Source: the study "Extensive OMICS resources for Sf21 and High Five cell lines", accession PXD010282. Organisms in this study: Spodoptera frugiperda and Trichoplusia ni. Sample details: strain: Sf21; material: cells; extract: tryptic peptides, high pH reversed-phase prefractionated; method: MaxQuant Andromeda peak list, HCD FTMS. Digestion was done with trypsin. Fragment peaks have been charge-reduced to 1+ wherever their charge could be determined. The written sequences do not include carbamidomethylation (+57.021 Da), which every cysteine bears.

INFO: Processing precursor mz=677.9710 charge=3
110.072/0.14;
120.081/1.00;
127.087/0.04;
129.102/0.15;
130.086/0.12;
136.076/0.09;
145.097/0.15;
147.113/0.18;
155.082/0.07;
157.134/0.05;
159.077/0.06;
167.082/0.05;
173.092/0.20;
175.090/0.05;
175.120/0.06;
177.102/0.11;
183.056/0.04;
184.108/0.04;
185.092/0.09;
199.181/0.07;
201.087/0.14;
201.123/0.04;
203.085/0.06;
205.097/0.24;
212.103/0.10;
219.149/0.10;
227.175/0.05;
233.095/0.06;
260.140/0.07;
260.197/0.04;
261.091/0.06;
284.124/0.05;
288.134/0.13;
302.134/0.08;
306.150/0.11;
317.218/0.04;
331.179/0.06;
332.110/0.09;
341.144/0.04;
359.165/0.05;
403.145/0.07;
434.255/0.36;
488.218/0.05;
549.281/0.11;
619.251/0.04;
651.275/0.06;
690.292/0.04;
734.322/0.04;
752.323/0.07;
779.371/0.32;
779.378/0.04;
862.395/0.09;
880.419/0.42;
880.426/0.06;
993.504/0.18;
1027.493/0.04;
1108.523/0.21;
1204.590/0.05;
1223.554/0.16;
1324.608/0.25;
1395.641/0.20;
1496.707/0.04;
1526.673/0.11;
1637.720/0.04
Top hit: FGTAEMATDDLTTEDMRK - 99%
Mods: none | Theoretical neutral mass: 2030.8925 Da | Mass error: -0.7 ppm | Share of listed intensity explained: 75% | Cleavages seen: 12 of 17 | Taxon: Spodoptera frugiperda | Neutral mass: 2030.891 Da
Assigned peaks: imm(F) at 120.08 | y1-H2O at 129.10 | y1-NH3 at 130.09 | internal TA-CO at 145.10 | y1 at 147.11 | internal TA-H2O at 155.08 | internal GT at 159.08 | internal TA at 173.09 | internal MA-CO at 175.09 | a2 at 177.10 | internal AE at 201.09 | internal MA at 203.09 | b2 at 205.10 | internal EM-CO at 233.10 | internal EM at 261.09 | internal TAE-H2O at 284.12 | b3-H2O at 288.13 | internal TAE at 302.13 | internal TDD at 332.11 | internal ATDD at 403.15 | y3 at 434.26 | b5-H2O at 488.22 | y4 at 549.28 | b6-H2O at 619.25 | b7-H2O at 690.29 | y6 at 779.37 | y7 at 880.42 | y8 at 993.50 | y9 at 1108.52 | y10 at 1223.55 | y11 at 1324.61 | y12 at 1395.64 | y13 at 1526.67 | y14-H2O at 1637.72